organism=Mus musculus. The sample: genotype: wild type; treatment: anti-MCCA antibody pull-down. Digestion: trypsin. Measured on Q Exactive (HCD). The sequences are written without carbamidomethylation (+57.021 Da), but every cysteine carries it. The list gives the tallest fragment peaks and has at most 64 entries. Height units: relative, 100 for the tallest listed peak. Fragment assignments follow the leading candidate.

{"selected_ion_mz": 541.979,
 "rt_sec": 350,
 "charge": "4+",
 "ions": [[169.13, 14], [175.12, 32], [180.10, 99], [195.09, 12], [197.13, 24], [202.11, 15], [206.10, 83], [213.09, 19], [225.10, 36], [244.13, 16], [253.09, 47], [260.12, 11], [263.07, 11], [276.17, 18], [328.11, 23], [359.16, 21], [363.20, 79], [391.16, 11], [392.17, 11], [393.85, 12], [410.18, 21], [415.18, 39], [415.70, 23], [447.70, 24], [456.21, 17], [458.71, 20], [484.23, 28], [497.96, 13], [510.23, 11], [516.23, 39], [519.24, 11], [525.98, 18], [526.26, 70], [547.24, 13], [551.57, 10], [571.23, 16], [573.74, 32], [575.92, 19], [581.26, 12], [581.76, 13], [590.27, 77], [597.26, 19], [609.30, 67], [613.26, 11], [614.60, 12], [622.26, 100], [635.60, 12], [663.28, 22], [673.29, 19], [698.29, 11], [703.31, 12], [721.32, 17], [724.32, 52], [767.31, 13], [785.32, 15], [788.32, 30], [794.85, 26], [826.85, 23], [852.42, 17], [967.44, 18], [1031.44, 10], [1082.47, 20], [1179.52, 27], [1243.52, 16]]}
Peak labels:
175.12	y1
276.17	y2
363.20	y3
526.26	y4
673.29	y5
788.32	y6
458.71	y7^2
1031.44	y8
516.23	y8^2
573.74	y9^2
1243.52	y10
622.26	y10^2
415.18	y10^3
826.85	y14^2
551.57	y14^3
597.26	y15^3
635.60	y16^3
698.29	b6
785.32	b7
609.30	y5-CH4SO
724.32	y6-CH4SO
852.42	y7-CH4SO
967.44	y8-CH4SO
484.23	y8-CH4SO^2
1082.47	y9-CH4SO
1179.52	y10-CH4SO
590.27	y10-CH4SO^2
613.26	y10-H2O^2
794.85	y14-CH4SO^2
197.13	b2-CH4SO
721.32	b7-CH4SO
767.31	b7-H2O
525.98	prec-CH4SO^4
328.11	internal PDD
359.16	internal DDK
410.18	internal HGQS
456.21	internal PDDK
571.23	internal PDDKD
Candidates, best first: {"LM[Oxidation]DHGQSHPDDKDM[Oxidation]YSTR": 0.99}
Modifications: oxidation on M2 and oxidation on M14 | Matched intensity: 66% | Bonds covered: 15 of 17 | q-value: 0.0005 | Species: Mus musculus | Precursor neutral mass: 2163.887 Da